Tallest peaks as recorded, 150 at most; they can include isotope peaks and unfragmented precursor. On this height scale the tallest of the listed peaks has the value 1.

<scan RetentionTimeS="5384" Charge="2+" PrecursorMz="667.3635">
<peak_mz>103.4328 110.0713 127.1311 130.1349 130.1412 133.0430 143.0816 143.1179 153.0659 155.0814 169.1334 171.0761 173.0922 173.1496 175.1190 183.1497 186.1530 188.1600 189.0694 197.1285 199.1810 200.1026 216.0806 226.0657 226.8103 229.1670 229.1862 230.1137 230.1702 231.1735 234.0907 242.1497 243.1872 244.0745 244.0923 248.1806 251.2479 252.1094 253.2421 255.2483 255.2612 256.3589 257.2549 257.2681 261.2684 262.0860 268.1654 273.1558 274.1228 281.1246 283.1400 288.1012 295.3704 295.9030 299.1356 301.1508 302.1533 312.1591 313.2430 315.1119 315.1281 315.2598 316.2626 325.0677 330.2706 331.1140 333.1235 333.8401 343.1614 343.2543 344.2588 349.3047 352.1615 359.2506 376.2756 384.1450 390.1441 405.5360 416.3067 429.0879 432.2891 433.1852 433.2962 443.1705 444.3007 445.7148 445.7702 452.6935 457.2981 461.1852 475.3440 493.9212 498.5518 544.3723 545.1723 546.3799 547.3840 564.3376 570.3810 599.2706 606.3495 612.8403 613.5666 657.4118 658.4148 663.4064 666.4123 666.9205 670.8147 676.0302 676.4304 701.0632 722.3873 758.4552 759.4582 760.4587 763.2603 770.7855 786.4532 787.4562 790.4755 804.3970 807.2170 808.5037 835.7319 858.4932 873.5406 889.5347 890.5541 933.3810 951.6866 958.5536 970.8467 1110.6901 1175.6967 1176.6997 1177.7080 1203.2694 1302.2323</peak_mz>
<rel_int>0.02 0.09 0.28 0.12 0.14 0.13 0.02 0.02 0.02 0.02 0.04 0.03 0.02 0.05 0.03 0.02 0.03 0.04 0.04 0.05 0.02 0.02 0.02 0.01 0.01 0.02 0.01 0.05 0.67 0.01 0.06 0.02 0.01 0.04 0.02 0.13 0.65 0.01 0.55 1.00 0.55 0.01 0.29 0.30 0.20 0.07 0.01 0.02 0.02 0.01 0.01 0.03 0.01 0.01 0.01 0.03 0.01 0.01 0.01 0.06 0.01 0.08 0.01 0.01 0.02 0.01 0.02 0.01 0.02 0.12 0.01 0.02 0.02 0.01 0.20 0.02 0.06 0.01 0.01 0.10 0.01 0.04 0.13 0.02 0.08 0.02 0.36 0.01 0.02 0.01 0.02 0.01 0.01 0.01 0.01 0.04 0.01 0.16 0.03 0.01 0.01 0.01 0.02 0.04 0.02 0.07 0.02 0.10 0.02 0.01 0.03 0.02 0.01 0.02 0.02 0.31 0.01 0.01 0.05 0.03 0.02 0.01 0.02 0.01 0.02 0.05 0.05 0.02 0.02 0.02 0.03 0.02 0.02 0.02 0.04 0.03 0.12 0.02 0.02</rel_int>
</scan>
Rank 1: C[Carbamidomethyl]TAGALPVMGK[TMT6plex]
Confidence: 0.99
Share of listed intensity explained: 28%; Cleavages seen: 9 of 10; Source protein: Synaptophysin-like protein 1 (A0A3Q2E4W1); Taxon: Cyprinodon variegatus; Measured neutral mass: 1332.712 Da; Order not fixed by the main ion series: C1-T2
Annotation:
  127.13 reporter ion
  130.13 reporter ion
  130.14 reporter ion
  133.04 a1
  230.17 cleaved tag
  231.17 cleaved tag isotope
  234.09 a2
  244.07 b2-18
  262.09 b2
  315.11 b3-18
  333.12 b3
  359.25 y1-17
  376.28 y1
  390.14 b4
  433.19 a5
  433.30 y2
  443.17 b5-18
  461.19 b5
  564.34 y3
  663.41 y4
  760.46 y5
  873.54 y6

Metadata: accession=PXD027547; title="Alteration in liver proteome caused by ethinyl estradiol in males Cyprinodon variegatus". The sample material stems from Cyprinodon variegatus. Digestion was done with trypsin. The mass spectrometer was LTQ Orbitrap Elite.